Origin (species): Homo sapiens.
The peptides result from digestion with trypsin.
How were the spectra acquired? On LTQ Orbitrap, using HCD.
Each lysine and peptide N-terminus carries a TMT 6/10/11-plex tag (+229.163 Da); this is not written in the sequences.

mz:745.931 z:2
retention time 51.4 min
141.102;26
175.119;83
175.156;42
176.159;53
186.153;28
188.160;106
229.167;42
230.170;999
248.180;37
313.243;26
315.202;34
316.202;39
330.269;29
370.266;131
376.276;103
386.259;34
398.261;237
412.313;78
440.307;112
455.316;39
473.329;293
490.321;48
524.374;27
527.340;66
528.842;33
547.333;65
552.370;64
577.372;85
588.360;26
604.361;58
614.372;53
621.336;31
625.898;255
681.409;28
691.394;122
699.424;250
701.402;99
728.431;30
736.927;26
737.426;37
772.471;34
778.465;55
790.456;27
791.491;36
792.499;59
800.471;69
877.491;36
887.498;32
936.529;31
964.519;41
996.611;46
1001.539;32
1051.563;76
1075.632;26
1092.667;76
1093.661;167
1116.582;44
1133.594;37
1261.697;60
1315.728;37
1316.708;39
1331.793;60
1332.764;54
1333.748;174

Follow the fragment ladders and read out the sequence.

From precursor m/z 745.931 and charge 2+, the neutral mass comes to 1489.847 Da.

In the y series, reading runs from the C-terminus and begins at water plus a proton (19.018):
y1 376.276: +357.258 = K(+229.16)
y2 490.321: +114.045 = N
y3 604.361: +114.040 = N
y4 691.394: +87.033 = S
y5 790.456: +99.062 = V
y6 877.491: +87.035 = S
y7 964.519: +87.028 = S
y8 1051.563: +87.044 = S
Whole peptide (MH+) minus the last y ion: 439.29 = a gap that could be L/I + P, after taking off the terminal +229.16

b ions: N-terminus first, starting mass one proton (1.007):
b2 440.307: +439.300 = a gap that could be L/I + P, after taking off the terminal +229.16
b3 527.340: +87.033 = S
b4 614.372: +87.032 = S
b5 701.402: +87.030 = S
b6 800.471: +99.069 = V
b7 887.498: +87.027 = S
b8 1001.539: +114.041 = N
The whole peptide (MH+ - H2O) lies 471.31 above the last b ion, matching a gap that could be K(+229.16) + N

What the steps support is [gap 439.300]SSSVSNNK; they leave the rest open.

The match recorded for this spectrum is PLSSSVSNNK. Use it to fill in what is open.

439.300 Da is [+229.1629]-PL, whose residues add up to 439.300.
The whole peptide comes to 1489.851 Da, against 1489.847 measured.

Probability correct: 99%
Identified fragments: {"230.170": "cleaved tag", "691.394": "y4", "440.307": "b2", "376.276": "y1", "701.402": "b5", "412.313": "a2", "1051.563": "y8", "800.471": "b6", "527.340": "b3", "604.361": "y3", "614.372": "b4", "490.321": "y2", "964.519": "y7", "737.426": "precursor-17^2+", "877.491": "y6", "772.471": "a6", "887.498": "b7", "1001.539": "b8", "790.456": "y5", "736.927": "precursor-18^2+"}